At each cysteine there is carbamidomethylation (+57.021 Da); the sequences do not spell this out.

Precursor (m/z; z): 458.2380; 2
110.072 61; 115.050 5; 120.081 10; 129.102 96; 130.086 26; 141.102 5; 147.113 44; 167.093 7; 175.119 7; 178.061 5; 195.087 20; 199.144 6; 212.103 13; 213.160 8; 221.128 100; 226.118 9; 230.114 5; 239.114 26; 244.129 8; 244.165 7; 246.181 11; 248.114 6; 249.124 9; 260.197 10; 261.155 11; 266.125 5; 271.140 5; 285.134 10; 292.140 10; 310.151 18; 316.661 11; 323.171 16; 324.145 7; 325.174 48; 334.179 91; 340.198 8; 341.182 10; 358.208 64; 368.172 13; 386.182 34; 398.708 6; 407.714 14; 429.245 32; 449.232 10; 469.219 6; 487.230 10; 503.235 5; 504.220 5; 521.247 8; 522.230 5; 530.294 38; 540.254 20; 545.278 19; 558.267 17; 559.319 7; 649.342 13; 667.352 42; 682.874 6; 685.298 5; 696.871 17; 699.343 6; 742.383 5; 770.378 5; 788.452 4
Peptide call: TFHTAPNK, probability 99%
PTMs: none; Mass error: +0.5 ppm; Cleavages seen: 7 of 7; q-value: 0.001; Source protein: fumarate hydratase (A0A0F7SL77); Protein positions: 295-302; Protein's organism: Phaffia rhodozyma; Residues whose order the peaks leave open: none
Peaks accounted for: {"imm. H": 110.072, "imm. F": 120.081, "y1-H2O": 129.102, "y1-NH3": 130.086, "y1": 147.113, "int PN": 212.103, "a2": 221.128, "int HT": 239.114, "y2-NH3": 244.129, "b2": 249.124, "y2": 261.155, "int FH": 285.134, "int HTA-H2O": 292.140, "int HTA": 310.151, "y6-H2O²⁺": 325.174, "y6²⁺": 334.179, "y3-H2O": 340.198, "y3-NH3": 341.182, "y3": 358.208, "b3-H2O": 368.172, "b3": 386.182, "y7-H2O²⁺": 398.708, "y7²⁺": 407.714, "y4": 429.245, "parent-H2O²⁺": 449.232, "b4-H2O": 469.219, "b4": 487.230, "y5": 530.294, "b5-H2O": 540.254, "b5": 558.267, "y6-H2O": 649.342, "y6": 667.352}

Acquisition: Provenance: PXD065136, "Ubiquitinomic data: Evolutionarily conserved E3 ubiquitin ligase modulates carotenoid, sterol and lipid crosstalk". The analysed material came from Phaffia rhodozyma. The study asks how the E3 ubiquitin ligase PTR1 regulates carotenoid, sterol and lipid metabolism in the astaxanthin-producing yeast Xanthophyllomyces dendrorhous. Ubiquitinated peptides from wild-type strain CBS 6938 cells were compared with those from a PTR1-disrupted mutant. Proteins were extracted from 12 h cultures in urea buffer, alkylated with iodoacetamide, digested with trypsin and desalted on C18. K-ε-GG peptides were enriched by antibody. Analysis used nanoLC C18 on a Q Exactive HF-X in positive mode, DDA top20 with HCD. The sample: strain: CBS 6938; genotype: wild type; material: cells; time: 12 h culture; extract: K-ε-GG ubiquitin remnant peptide enrichment. The digestion used trypsin. Spectra were acquired by HCD fragmentation; the instrument was Q Exactive HF-X.